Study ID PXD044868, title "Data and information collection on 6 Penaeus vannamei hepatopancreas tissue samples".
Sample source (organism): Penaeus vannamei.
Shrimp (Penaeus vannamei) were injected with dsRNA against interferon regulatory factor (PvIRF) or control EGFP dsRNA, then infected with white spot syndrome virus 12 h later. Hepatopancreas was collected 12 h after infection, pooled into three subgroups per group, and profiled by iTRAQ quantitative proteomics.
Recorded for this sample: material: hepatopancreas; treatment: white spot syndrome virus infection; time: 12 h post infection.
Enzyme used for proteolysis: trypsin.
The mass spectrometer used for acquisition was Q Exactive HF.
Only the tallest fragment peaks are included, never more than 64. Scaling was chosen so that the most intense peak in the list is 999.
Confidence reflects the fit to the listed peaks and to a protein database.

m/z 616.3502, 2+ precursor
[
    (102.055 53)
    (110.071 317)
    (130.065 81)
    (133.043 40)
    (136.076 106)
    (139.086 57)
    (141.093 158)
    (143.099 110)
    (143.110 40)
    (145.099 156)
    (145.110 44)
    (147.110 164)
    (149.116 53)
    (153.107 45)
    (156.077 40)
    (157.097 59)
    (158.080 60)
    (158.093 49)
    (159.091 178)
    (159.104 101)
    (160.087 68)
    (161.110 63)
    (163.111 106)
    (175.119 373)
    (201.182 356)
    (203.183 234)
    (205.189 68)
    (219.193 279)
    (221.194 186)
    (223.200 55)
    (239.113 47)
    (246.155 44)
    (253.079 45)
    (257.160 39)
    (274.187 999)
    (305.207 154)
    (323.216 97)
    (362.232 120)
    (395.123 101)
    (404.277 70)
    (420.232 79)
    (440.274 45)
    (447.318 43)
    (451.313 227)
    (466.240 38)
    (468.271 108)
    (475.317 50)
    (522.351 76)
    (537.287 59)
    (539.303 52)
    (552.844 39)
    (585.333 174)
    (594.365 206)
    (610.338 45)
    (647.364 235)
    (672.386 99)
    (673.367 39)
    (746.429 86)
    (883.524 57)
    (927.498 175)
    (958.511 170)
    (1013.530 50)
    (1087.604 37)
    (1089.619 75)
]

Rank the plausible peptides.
{"(+304.21)-GLGDVPDVR": "99%"}

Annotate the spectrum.
  158.093 y1-NH3
  175.119 y1
  257.160 y2-NH3
  274.187 y2
  362.232 b1
  447.318 a2
  475.317 b2
  585.333 y5
  647.364 b4
  746.429 b5
  958.511 b7

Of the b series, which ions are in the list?
b1, b2, b4, b5 and b7.

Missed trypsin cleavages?
No missed cleavages.

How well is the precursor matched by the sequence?
The calculated m/z is 616.3510, so the error is -1.3 ppm.

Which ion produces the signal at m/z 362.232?
The peak at m/z 362.232 comes from b1, that is, the first residue (G), charge 1+.